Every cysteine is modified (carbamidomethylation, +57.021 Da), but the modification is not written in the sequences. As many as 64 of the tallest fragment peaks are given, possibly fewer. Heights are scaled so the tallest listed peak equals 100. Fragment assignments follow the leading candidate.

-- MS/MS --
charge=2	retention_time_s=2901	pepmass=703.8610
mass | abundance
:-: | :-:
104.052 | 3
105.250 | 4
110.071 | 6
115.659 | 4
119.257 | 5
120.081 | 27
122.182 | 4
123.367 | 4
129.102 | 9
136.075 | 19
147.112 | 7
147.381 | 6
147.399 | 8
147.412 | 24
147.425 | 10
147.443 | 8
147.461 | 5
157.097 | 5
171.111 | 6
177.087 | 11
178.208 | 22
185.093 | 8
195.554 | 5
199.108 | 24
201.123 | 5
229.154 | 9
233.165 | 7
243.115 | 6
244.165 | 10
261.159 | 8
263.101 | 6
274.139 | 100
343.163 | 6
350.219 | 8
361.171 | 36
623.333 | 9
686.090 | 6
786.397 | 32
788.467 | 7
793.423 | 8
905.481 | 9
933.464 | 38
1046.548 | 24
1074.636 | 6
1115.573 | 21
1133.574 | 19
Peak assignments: 177.087 [y2]; 274.139 [y3]; 361.171 [y4]; 350.219 [b3]; 623.333 [b5]; 786.397 [b6]; 933.464 [b7]; 1046.548 [b8]; 1133.574 [b9]; 343.163 [y4-H2O]; 1115.573 [b9-H2O]; 905.481 [a7]; 157.097 [internal-SP-CO]; 171.111 [internal-PT-CO]; 185.093 [internal-SP]; 199.108 [internal-PT]; 201.123 [internal-IS]; 233.165 [internal-FI-CO]; 261.159 [internal-FI]; 110.071 [immonium H]; 120.081 [immonium F]; 136.075 [immonium Y]
Top candidate: IHVCLYFISPTG
Match probability: 99%
Modified residues: only the fixed ones
Error: +0.7 ppm
Backbone bonds with an ion: 7 of 11
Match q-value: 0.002
Specificity: one end was not made by the enzyme
Stretches of unproven order: I1-V3, C4-L5, T11-G12

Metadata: Conditions of this sample: run type: standard; material: synthetic tryptic peptide pool. For these measurements the instrument was Orbitrap Fusion ETD and fragmentation was done by HCD. Material: synthetic peptides.